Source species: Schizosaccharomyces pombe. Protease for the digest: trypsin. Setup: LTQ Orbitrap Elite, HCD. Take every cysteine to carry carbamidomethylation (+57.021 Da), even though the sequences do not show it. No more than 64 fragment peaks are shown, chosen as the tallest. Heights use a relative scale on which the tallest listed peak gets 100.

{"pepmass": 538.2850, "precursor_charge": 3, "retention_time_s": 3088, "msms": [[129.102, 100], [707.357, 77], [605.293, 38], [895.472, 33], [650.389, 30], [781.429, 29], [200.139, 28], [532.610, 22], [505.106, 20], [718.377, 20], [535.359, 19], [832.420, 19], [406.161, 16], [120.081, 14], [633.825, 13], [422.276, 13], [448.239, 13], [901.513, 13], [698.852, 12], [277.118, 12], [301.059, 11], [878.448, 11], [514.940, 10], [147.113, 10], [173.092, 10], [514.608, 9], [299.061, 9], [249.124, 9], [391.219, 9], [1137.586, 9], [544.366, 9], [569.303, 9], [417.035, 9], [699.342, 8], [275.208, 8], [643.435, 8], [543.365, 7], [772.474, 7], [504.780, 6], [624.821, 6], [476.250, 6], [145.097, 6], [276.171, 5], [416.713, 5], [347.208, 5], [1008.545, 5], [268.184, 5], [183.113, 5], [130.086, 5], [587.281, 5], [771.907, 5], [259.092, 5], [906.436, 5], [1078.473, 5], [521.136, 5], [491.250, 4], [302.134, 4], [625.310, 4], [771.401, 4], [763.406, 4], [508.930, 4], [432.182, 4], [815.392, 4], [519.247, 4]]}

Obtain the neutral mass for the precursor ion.
Using (m/z − 1.00728) × 3, the mass is 1611.833 Da.

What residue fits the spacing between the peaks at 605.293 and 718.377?
Difference 113.084, in line with leucine or isoleucine (L/I) (residue mass 113.084).

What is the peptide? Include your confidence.
AKFEEINMDLFKK [confident]

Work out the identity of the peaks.
147.113 (y(1) +K), 275.208 (y(2) +K), 422.276 (y(3) +F), 535.359 (y(4) +L), 268.184 (y(4)++), 650.389 (y(5) +D), 781.429 (y(6) +M), 391.219 (y(6)++), 895.472 (y(7) +N), 448.239 (y(7)++), 504.780 (y(8)++ +I), 569.303 (y(9)++ +E), 633.825 (y(10)++ +E), 707.357 (y(11)++ +F), 771.401 (y(12)++ +K), 514.608 (y(12)+++), 200.139 (b(2) +AK), 347.208 (b(3) +F), 476.250 (b(4) +E), 605.293 (b(5) +E), 718.377 (b(6) +I), 832.420 (b(7) +N), 416.713 (b(7)++), 129.102 (y(1)-H2O), 130.086 (y(1)-NH3), 878.448 (y(7)-NH3), 624.821 (y(10)-H2O++), 625.310 (y(10)-NH3++), 698.852 (y(11)-NH3++), 183.113 (b(2)-NH3), 587.281 (b(5)-H2O), 815.392 (b(7)-NH3), 532.610 (prec-NH3+++), 249.124 (internal FE-CO), 259.092 (internal EE), 276.171 (internal KF), 277.118 (internal FE), 406.161 (internal FEE), 519.247 (internal FEEI), 120.081 (imm(F)), 514.940 (y(12)+++ isotope), 771.907 (y(12)++ isotope)